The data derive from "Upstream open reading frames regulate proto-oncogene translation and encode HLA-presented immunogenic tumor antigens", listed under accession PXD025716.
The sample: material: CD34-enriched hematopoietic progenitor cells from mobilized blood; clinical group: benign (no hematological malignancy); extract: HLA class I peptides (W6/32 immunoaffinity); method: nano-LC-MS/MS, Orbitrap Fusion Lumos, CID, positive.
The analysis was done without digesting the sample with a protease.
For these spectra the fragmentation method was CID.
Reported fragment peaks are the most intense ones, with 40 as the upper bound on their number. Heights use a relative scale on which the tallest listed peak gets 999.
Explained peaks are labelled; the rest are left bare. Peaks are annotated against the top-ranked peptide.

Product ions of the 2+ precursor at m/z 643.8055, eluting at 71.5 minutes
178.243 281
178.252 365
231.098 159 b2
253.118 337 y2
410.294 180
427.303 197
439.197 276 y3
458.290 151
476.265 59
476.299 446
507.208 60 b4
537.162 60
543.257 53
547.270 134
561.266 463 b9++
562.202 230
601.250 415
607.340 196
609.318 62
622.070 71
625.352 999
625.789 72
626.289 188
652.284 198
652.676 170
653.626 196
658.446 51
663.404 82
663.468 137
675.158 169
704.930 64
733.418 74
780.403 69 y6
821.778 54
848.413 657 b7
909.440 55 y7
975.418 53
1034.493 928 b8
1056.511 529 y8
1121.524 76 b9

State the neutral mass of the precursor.
1285.596 Da, calculated as (m/z − 1.00728) × 2.

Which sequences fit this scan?
TEFEKNVWSF
ID confidence: 0.99
Runners-up: -

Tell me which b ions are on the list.
b2, b4, b7, b8 and b9.

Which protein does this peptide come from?
Protein transport protein Sec31A (SEC31A, O94979), residues 467 to 476.

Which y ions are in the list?
y2, y3, y6, y7 and y8.

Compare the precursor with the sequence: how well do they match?
Error -1.1 ppm vs. calculated m/z 643.8062.